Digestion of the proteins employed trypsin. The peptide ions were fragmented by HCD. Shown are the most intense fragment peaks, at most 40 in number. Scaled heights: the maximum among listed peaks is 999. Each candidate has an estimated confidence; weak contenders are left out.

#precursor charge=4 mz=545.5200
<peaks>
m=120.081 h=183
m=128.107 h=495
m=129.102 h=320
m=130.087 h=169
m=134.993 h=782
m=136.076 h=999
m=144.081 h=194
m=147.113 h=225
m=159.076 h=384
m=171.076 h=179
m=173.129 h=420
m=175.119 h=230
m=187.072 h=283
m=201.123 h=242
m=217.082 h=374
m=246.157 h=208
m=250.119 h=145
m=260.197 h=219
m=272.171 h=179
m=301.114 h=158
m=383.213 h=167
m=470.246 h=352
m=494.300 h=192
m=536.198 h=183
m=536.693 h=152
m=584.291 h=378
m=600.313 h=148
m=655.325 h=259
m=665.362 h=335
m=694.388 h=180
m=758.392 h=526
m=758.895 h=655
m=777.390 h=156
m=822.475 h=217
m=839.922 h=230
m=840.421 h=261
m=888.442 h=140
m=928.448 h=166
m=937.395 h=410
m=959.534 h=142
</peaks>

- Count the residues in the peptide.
  It has 19 residues.

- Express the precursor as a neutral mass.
  2178.051 Da, i.e. (m/z − 1.00728) × 4.

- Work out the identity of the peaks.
  136.076 imm Y | 758.895 y13++ iso1 | 758.392 y13++ | 173.129 a2+ | 665.362 y11++ | 129.102 y1-H2O+ | 840.421 y14++ iso1 | 201.123 b2+ | 839.922 y14++ | 147.113 y1+ | 260.197 y2+ | 822.475 y7+ | 494.300 y4+ | 694.388 y6+ | 130.087 y1-NH3+ | 301.114 internal DAN | 600.313 y10-NH3++ | 959.534 y8+ | 888.442 y15-NH3++

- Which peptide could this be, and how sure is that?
  VTDANYGELQEHKAQ[Deamidated]AYLK
Match probability: 0.99

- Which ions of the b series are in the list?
  b2.

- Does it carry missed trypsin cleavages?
  Total missed: 1 (after K13).

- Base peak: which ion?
  Peak m/z 136.076 -> imm Y: the immonium ion of tyrosine.